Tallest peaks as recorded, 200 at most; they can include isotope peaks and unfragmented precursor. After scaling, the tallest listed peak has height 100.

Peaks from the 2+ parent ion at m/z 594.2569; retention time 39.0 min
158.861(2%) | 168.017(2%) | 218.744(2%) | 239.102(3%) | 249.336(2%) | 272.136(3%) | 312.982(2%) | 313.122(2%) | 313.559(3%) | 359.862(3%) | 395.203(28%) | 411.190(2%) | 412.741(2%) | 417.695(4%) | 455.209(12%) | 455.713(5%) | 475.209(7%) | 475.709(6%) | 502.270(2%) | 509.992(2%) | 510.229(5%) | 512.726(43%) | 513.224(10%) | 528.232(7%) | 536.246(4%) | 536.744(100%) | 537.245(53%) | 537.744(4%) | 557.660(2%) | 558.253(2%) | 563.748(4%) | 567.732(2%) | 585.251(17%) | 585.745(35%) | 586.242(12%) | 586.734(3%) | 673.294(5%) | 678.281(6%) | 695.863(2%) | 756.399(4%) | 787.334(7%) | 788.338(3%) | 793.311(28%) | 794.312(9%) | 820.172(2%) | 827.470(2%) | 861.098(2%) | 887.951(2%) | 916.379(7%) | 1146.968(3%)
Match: DRENYDRGY
Reliability: 0.99
Alternative assignments: none in contention
Intensity explained: 71% | Protein: Probable ATP-dependent RNA helicase DDX5 (DDX5, P17844) | Protein's organism: Homo sapiens | Neutral mass: 1186.499 Da | Order not fixed by the main ion series: G8-Y9
Labelled peaks: 239.102 -> y2; 272.136 -> b2; 395.203 -> y3; 475.209 -> b7(2+); 475.709 -> b7(2+) iso1; 510.229 -> y4; 528.232 -> y8-17(2+); 536.744 -> y8(2+); 537.245 -> y8(2+) iso1; 537.744 -> y8(2+) iso2; 585.251 -> p-18(2+); 585.745 -> p-17(2+); 586.242 -> p-17(2+) iso1; 673.294 -> y5; 678.281 -> b5; 787.334 -> y6; 788.338 -> y6 iso1; 793.311 -> b6; 794.312 -> b6 iso1; 916.379 -> y7

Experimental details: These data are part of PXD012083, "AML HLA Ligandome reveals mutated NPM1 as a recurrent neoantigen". The sample under study is from Homo sapiens. Recorded for this sample: material: peripheral blood mononuclear cells; clinical group: acute myeloid leukemia; extract: HLA-bound peptides (immunoprecipitation). Peptides analyzed as is, no protease digest. Fragmentation | CID.